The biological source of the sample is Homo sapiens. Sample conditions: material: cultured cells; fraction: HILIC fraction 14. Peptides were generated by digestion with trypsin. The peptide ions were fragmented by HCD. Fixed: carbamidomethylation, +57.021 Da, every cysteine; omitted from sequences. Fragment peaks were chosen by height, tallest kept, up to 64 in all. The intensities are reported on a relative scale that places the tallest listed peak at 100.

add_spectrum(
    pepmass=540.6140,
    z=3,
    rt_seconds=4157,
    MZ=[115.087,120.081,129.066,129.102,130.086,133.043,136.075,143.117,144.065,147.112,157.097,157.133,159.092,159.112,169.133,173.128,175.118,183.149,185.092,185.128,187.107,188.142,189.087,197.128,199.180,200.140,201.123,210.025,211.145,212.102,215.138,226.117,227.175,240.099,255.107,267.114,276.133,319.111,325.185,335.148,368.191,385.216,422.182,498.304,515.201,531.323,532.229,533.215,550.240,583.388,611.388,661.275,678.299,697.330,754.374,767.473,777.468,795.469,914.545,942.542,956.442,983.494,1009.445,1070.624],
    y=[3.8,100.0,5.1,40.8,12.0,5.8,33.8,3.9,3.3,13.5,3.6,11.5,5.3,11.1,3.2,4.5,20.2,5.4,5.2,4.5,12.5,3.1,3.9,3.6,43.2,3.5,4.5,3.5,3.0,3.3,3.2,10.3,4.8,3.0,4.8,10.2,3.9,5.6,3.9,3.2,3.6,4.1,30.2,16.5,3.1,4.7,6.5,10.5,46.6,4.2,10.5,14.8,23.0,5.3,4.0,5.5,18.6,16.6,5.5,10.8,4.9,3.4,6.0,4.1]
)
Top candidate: LLDRLPSFQQSCR
Est. probability: 0.99
PTMs: only the fixed ones | Formula: C69H114N22O21S | Mass error: -3.0 ppm | Intensity explained: 64% | Protein match: Conserved oligomeric Golgi complex subunit 8 (COG8, Q96MW5) | Residues: 114-126 | Taxon: Homo sapiens | Residues whose order the peaks leave open: D3-R4, P6-S7
Assigned peaks:
mz,ion
120.081,F immonium
550.240,y4
199.180,a2
422.182,y3
678.299,y5
175.118,y1
777.468,b7-H2O
795.469,b7
498.304,b4
661.275,y5-NH3
942.542,b8
533.215,y4-NH3
611.388,b5
267.114,y4-NH3 2+
532.229,y4-H2O
1009.445,y8
133.043,C(cam) immonium
914.545,a8
767.473,a7
183.149,internal LP-CO
697.330,y11 2+
185.092,internal PS
227.175,b2
583.388,a5
385.216,internal LDR
276.133,internal FQ
157.097,internal PS-CO
335.148,y2
211.145,internal LP